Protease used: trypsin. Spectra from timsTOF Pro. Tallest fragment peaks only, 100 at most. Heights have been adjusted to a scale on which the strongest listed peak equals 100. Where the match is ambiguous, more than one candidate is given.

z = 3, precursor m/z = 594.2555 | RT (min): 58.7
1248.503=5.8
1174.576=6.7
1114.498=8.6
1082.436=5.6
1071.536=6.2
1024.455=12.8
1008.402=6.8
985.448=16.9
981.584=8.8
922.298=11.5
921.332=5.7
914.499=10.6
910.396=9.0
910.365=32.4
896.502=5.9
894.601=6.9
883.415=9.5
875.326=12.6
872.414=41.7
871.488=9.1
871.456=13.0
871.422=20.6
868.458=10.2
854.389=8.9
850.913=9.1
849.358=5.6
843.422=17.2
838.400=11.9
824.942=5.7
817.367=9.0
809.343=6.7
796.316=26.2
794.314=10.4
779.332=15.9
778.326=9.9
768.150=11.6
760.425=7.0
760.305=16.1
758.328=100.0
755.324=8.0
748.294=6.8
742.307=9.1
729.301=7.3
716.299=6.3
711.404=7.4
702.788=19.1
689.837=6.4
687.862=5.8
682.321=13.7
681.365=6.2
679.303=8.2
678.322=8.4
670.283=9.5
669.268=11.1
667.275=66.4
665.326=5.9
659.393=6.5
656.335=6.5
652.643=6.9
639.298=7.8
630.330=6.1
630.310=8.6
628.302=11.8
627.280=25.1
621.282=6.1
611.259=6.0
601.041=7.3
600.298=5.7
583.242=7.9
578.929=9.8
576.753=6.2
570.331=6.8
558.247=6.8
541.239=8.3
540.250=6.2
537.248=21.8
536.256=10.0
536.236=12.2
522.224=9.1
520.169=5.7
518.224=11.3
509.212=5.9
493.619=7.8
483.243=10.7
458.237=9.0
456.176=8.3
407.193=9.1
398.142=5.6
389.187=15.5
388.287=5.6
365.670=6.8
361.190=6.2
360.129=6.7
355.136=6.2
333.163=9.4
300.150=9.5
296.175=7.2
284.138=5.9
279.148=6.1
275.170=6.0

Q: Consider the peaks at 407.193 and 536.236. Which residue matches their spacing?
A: Observed difference: 129.043. Matching residue: glutamate (E). Residue mass: 129.043.

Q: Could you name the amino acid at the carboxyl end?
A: K, lysine.

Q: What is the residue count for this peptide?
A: 14 residues in total.

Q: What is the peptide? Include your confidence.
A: FNVHEMLNEMEEMK - very high

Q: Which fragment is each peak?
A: y3 at 407.193, y4 at 536.236, y5 at 667.275, y6 at 796.316, y7 at 910.365, y13(2+) at 817.367, b3 at 361.190, b5 at 627.280, b6 at 758.328, b7 at 871.422, b8 at 985.448, b9 at 1114.498, y3-H2O at 389.187, y4-H2O at 518.224, y6-H2O at 778.326, b7-NH3 at 854.389

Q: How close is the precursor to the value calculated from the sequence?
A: Using the theoretical m/z of 594.2616, one obtains an error of -10.3 ppm.